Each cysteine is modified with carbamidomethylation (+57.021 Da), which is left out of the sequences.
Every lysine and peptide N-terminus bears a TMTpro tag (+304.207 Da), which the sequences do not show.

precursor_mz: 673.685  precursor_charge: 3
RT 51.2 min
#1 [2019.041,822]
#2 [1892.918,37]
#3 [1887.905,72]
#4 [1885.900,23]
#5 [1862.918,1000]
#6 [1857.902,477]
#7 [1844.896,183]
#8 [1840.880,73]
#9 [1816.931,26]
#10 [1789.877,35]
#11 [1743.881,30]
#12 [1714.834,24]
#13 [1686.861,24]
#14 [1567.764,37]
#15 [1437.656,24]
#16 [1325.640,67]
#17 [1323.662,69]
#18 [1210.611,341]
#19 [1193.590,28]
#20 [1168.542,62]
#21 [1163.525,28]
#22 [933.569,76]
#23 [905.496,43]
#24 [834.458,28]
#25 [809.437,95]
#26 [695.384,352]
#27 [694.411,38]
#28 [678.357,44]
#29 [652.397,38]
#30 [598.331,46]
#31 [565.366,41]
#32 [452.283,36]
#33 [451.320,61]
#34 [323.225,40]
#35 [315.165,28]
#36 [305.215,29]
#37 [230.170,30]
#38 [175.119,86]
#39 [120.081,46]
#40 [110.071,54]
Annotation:
y1 +R	175.119
y6	598.331
y7 +P	695.384
y11	1210.611
y12 +N[Deamidated]	1325.640
y14 +LE	1567.764
b1 +F	452.283
b2 +L	565.366
b3 +E	694.411
b4 +N[Deamidated]	809.437
b12	1686.861
b13 +G	1743.881
y7-NH3	678.357
y8-NH3	834.458
y9-NH3	905.496
y11-NH3	1193.590
y13-NH3	1437.656
precursor	2019.041
Imm-F	120.081
tag ion	305.215
Plausible peptides:
1) FLEN[Deamidated]CQARPPPAGTR (0.99)
Modifications: deamidation on N4; Formula: C81[13C]7H140N24[15N]2O26S; Bonds covered: 9 of 14; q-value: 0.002; Species: Rattus norvegicus; Observed mass: 2018.033 Da; Residues the ladder does not order: C5-R8, P10-A12

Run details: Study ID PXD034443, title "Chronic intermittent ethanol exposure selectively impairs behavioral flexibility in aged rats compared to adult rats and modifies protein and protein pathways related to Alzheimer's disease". Sample species: Rattus norvegicus. Sample details: material: hippocampus; time: young adult (8 weeks old at start); tmt mix: ethanol gavage and water gavage rats; fraction: 1. Proteolysis: trypsin. The data come from Q Exactive HF.